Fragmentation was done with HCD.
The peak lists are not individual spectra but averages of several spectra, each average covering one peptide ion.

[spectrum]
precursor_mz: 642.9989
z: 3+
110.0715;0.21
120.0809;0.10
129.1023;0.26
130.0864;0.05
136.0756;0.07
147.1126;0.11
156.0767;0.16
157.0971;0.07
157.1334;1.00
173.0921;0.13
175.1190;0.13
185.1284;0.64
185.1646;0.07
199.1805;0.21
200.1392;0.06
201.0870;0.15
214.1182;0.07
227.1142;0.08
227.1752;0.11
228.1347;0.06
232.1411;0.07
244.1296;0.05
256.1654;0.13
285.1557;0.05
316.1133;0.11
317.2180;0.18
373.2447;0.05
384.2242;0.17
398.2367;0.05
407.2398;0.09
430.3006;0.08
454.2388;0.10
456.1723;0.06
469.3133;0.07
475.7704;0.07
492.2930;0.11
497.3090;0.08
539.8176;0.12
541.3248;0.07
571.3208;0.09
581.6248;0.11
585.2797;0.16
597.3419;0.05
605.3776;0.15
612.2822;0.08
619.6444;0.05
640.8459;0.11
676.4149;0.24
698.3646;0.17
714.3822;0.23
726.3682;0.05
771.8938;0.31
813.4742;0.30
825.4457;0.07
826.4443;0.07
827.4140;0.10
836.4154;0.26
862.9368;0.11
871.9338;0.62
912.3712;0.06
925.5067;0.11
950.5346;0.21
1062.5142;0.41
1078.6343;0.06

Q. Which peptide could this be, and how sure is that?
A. ALAEDFSDKHHALFLGR, probability 99%

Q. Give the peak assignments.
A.
* 157.13 = a2
* 185.13 = b2
* 871.93 = y15++
* 771.89 = y13++
* 813.47 = y7
* 836.42 = y14++
* 676.41 = y6
* 714.38 = y12++
* 110.07 = H immonium
* 950.53 = y8
* 201.09 = int(AE)
* 605.38 = y5
* 173.09 = int(AE-CO)
* 175.12 = y1
* 256.17 = b3
* 539.82 = y9++
* 581.62 = y15+++
* 640.85 = y11++
* 316.11 = int(AED)
* 492.29 = y4
* 862.94 = y15-H2O++
* 827.41 = y14-H2O++
* 120.08 = F immonium
* 407.24 = y7++
* 475.77 = y8++
* 232.14 = y2
* 1078.63 = y9
* 244.13 = int(DK)